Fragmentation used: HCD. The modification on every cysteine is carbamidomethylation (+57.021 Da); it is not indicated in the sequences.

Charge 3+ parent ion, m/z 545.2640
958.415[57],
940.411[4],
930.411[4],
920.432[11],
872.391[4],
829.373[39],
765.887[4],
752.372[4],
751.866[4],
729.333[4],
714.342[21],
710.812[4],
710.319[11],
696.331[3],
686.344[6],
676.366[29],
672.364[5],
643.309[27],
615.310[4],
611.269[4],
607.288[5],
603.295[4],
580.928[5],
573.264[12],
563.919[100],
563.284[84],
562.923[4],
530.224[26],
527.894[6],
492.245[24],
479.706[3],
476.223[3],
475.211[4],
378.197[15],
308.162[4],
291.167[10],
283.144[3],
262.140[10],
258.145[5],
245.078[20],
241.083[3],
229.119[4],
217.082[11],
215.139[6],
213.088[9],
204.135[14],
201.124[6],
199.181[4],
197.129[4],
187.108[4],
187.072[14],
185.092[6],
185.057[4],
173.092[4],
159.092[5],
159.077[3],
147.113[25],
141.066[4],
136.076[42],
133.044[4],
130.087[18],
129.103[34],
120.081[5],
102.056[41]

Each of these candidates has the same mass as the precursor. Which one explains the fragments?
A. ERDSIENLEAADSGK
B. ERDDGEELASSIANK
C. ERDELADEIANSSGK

C, ERDELADEIANSSGK. b and y ions that find a matching peak: 3 for A, 1 for B and 14 for C.

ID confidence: near certain
Peak annotations:
102.056 a1
129.103 y1-18
130.087 y1-17
147.113 y1
159.077 internal-AD-28
187.072 internal-AD
187.108 y2-17
204.135 y2
217.082 internal-DE-28
245.078 internal-DE
291.167 y3
378.197 y4
475.211 y5-17
479.706 b8^2
492.245 y5
530.224 b4
563.284 y6
615.310 a5
643.309 b5
676.366 y7
696.331 b6-18
714.342 b6
829.373 b7
920.432 y9
940.411 b8-18
958.415 b8